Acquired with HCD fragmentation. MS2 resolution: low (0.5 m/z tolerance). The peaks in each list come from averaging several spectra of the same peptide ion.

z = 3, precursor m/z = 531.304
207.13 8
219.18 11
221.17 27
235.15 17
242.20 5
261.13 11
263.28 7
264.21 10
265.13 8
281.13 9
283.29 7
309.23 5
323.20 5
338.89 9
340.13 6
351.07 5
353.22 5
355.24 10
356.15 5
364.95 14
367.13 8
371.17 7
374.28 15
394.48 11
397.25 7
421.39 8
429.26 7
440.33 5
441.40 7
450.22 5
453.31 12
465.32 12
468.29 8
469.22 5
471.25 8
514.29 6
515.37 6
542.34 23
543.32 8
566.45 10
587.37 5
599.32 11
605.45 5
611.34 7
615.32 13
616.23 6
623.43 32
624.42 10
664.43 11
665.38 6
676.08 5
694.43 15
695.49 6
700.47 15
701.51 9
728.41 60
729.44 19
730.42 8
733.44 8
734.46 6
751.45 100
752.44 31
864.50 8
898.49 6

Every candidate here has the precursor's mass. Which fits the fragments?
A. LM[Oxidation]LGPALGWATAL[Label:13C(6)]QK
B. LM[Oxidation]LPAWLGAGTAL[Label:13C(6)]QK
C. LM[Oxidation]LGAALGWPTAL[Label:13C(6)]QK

B, sequence LM[Oxidation]LPAWLGAGTAL[Label:13C(6)]QK. Per candidate, the matched b and y ions number 8 for A, 14 for B and 7 for C.

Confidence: very high, 99%
Fragment matches: 261.13 is b2 | 338.89 is y7-H2O(2+) | 374.28 is b3 | 421.39 is b7(2+) | 453.31 is b4-H2O | 465.32 is y4 | 471.25 is b4 | 542.34 is b5 | 543.32 is b5 M+1 | 566.45 is y5 | 605.45 is y6-H2O | 623.43 is y6 | 624.42 is y6 M+1 | 694.43 is y7 | 695.49 is y7 M+1 | 728.41 is b6 | 729.44 is b6 M+1 | 733.44 is y8-H2O | 751.45 is y8 | 752.44 is y8 M+1 | 864.50 is y9 | 898.49 is b8